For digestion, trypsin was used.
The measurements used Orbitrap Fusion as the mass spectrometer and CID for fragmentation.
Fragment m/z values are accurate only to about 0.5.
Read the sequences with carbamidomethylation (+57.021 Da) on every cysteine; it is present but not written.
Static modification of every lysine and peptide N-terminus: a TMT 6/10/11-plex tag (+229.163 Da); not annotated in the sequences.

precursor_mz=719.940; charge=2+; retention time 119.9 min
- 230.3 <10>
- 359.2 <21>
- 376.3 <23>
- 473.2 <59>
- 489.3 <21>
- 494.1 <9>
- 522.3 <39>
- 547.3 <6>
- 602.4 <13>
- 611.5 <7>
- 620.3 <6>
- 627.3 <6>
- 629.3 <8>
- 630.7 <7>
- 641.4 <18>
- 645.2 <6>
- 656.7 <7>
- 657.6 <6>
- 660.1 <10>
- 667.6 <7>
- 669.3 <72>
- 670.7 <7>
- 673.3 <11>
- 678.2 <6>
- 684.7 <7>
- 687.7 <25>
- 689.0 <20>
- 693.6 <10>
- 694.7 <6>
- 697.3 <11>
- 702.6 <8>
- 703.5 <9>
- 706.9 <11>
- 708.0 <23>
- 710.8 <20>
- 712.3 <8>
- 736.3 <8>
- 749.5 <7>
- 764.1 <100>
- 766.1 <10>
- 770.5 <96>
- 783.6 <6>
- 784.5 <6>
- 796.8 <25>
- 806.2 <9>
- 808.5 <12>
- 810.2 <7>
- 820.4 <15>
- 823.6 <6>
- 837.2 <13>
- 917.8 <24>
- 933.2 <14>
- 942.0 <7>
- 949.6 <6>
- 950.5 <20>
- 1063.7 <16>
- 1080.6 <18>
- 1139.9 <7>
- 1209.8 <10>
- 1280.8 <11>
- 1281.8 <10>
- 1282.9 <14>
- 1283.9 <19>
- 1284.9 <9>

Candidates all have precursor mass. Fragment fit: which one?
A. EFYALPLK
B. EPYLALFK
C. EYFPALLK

Choose C, EYFPALLK. Matched b and y ions stand at 9 for A, 5 for B and 14 for C.

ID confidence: very strong
Assignments: b1 (359.2); y1 (376.3); y2 (489.3); b2 (522.3); y3 (602.4); a3 (641.4); b3 (669.3); precursor-H2O++ (710.8); y5 (770.5); b6 (950.5); y7 (1080.6)